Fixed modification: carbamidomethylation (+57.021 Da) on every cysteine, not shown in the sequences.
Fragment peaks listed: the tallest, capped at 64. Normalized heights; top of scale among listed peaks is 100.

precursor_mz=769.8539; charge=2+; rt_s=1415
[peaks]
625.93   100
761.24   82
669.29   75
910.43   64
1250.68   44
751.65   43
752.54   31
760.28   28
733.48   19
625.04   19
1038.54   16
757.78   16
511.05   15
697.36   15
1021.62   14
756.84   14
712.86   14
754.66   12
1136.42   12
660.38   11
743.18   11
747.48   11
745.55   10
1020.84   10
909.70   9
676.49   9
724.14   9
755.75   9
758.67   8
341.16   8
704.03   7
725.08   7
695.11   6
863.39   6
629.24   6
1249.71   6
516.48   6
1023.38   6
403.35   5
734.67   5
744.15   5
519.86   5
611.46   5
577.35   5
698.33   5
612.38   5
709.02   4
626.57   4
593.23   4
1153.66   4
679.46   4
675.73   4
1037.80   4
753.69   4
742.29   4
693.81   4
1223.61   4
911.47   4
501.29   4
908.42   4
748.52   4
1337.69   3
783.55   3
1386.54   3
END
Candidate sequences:
1) NSSPDQPHCLSYK[Label:13C(6)] 0.99
Mods: a heavy SILAC label on K13; Calculated monoisotopic mass: 1537.6927 Da; Mass error: +0.4 ppm; Explained intensity: 58%; Bonds covered: 11 of 12; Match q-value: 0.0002
Peaks accounted for:
y3	403.35
b5	501.29
y8-H2O(2+)	511.05
y4	516.48
y8(2+)	519.86
y9(2+)	577.35
y10(2+)	625.93
b6	629.24
y11-H2O(2+)	660.38
y11(2+)	669.29
y5	676.49
y12(2+)	712.86
p-H2O(2+)	761.24
b8	863.39
y7	910.43
y7 isotope	911.47
y8-NH3	1021.62
b9	1023.38
y8	1038.54
b10	1136.42
y9	1153.66
b11	1223.61
y10	1250.68
y11	1337.69
b12	1386.54

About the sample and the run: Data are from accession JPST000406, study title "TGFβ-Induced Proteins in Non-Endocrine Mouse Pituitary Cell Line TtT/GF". organism=Mus musculus. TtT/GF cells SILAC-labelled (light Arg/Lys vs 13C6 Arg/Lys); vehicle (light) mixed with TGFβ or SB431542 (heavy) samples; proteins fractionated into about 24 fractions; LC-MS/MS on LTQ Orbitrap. Digestion enzyme: trypsin. Instrument of acquisition: LTQ Orbitrap. Expect fragment mass errors of up to 0.5 m/z.